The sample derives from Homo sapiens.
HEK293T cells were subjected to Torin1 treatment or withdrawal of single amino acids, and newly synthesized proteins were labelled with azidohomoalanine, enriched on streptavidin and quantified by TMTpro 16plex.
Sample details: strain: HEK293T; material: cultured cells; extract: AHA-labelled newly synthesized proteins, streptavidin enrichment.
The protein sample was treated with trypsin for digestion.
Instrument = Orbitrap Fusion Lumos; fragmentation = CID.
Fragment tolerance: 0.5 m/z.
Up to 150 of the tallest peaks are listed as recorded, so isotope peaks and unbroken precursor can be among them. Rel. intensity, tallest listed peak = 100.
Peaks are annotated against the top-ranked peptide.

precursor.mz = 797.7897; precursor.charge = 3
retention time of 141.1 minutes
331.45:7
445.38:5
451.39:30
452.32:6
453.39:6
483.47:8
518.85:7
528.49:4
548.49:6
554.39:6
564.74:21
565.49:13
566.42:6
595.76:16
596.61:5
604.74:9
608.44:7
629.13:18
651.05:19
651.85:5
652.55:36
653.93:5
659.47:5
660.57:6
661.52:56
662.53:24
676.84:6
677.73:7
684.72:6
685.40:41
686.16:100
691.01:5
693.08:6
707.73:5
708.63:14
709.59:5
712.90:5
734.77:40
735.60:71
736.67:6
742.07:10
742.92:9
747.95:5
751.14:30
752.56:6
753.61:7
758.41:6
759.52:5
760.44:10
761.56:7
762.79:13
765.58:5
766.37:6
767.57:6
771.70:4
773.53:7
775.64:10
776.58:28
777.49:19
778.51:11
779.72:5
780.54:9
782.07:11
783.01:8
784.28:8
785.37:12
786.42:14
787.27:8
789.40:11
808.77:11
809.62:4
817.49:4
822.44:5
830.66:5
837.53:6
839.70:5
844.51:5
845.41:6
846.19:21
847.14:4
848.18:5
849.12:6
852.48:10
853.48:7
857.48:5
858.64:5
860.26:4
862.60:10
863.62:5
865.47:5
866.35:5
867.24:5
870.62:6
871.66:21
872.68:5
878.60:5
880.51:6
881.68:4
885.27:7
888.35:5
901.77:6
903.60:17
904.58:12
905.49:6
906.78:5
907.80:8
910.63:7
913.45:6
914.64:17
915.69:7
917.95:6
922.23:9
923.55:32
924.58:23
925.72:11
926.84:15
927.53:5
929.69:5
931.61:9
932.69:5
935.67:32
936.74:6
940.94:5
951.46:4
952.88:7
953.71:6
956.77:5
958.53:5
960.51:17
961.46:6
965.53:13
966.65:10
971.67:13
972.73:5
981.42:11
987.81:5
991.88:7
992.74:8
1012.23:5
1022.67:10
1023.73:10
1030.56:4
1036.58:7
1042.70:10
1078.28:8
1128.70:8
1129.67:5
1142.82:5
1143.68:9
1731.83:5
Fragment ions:
451.39 → y1
452.32 → y1 M+1
564.74 → b7^2
629.13 → b8^2
661.52 → y3
662.53 → y3 M+1
685.40 → b9^2
734.77 → b10^2
776.58 → y4
808.77 → b11^2
852.48 → b5
853.48 → b5 M+1
914.64 → b13^2
923.55 → y5
924.58 → y5 M+1
965.53 → b6
966.65 → b6 M+1
1022.67 → y6
1128.70 → b7
1129.67 → b7 M+1
Candidates:
1) [+304.2071]-ANNTFLYQLVFDPIK[+304.2071] (strong, 90%)
Mods: a TMTpro tag on the N-terminus and a TMTpro tag on K15
Mass error: -0.9 ppm
Intensity explained: 25%
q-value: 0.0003
Protein match: Exonuclease 1 (EXO1, Q9UQ84)
Protein positions: 278-292
Measured neutral mass: 2390.347 Da
Order taken from the database: A1-F5